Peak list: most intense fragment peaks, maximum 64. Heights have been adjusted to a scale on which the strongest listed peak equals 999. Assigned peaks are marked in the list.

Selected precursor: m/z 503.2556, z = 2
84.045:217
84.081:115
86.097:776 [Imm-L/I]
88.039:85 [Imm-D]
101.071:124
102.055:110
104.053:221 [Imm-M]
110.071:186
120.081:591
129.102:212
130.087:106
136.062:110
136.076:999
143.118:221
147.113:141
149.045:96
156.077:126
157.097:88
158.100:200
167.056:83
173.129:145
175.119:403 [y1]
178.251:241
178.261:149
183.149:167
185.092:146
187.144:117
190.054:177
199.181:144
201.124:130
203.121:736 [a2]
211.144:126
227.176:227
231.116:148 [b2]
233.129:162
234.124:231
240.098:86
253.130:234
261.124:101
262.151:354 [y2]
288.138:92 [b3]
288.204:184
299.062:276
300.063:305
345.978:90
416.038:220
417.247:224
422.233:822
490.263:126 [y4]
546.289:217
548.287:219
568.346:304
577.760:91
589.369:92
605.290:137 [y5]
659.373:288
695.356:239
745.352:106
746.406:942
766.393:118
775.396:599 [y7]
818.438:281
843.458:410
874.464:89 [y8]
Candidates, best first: {"MVGLDIDSR": "99%"}
Mods: none | Formula: C41H72N12O15S | Theoretical neutral mass: 1004.4961 Da | Precursor error: +0.6 ppm | Cleavages seen: 7 of 8 | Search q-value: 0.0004 | From protein: 7SK snRNA methylphosphate capping enzyme (MEPCE, Q7L2J0) | Position in protein: 470-478 | Species: Homo sapiens | Order taken from the database: I6-D7

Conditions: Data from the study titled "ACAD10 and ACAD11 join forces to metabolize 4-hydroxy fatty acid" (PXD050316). Taxon: Homo sapiens. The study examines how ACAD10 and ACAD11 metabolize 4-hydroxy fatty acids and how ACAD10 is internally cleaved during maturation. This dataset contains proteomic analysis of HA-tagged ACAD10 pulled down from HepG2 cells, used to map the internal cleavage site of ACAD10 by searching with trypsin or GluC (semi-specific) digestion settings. Sample conditions: material: cell lysate affinity pull-down; extract: anti-HA pull-down. Digestion: trypsin. MS/MS on Orbitrap Fusion Lumos, fragmentation by HCD.